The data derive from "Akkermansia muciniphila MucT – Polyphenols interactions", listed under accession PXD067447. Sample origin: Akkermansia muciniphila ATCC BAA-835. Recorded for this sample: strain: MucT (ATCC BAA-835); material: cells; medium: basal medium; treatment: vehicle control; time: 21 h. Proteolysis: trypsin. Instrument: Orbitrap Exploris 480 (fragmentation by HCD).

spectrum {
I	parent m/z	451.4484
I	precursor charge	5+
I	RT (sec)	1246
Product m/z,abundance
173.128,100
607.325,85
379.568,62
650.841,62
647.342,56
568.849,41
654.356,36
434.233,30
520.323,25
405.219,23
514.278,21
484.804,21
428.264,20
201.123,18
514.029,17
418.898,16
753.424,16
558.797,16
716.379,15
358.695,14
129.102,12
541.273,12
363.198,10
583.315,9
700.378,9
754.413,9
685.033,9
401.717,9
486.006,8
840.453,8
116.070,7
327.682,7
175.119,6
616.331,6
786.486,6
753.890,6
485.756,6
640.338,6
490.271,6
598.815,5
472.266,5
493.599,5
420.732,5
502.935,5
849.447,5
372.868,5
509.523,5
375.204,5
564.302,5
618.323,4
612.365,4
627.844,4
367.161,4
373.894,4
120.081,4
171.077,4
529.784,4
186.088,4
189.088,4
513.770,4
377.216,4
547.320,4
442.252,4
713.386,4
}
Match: SLLSRPEAVSPHREFLASTR [99%]
Modified residues: none
Error: +1.4 ppm
Cleavages seen: 11 of 19
Source protein: oxoglutarate dehydrogenase (succinyl-transferring) (Amuc_1693, B2UM67)
Position in protein: 766-785
Interpreted peaks:
175.119 y1 +R
363.198 y3 +ST
434.233 y4 +A
547.320 y5 +L
490.271 y8++ +REF
558.797 y9++ +H
372.868 y9+++
607.325 y10++ +P
405.219 y10+++
650.841 y11++ +S
700.378 y12++ +V
647.342 y17+++
685.033 y18+++ +L
201.123 b2 +SL
598.815 y10-NH3++
173.128 a2
171.077 int(ST-H2O)
189.088 int(ST)
120.081 imm. F